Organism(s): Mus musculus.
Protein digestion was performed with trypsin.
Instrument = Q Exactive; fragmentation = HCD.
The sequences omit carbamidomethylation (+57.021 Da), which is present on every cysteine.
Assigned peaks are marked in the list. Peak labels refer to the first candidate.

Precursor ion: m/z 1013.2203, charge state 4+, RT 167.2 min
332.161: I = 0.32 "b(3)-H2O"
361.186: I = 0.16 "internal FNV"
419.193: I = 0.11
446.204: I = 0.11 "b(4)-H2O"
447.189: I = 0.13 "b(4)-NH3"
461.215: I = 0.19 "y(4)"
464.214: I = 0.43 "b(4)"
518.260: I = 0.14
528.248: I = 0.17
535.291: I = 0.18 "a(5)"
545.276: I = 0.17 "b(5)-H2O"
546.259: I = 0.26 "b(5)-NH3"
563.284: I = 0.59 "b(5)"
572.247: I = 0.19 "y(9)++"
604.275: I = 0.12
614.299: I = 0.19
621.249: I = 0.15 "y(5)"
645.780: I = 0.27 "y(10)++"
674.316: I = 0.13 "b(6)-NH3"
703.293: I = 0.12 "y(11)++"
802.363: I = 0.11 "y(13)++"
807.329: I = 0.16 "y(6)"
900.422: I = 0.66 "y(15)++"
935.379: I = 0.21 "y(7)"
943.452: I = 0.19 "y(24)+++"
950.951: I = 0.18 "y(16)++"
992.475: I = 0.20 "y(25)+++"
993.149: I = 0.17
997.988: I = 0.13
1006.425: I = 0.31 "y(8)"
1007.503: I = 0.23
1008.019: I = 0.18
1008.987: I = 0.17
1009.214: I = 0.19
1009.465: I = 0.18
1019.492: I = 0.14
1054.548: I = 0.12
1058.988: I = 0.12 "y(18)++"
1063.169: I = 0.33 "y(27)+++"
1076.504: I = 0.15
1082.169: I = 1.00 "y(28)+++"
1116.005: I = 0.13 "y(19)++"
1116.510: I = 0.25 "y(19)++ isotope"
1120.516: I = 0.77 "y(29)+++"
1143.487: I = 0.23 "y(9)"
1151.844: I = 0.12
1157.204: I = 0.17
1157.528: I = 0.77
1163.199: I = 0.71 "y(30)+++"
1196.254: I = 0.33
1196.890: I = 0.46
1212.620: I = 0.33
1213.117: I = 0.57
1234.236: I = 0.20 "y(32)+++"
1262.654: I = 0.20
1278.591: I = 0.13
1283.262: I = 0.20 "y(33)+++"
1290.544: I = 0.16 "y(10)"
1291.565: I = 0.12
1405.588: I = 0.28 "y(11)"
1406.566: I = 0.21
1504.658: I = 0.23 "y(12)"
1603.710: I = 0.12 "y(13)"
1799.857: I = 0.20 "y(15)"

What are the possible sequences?
TTFNVQDGPDFQDRVVNSETPVVVDFHAQWCGPCK (confidence 0.99)

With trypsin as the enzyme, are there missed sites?
Uncut after R14; total 1.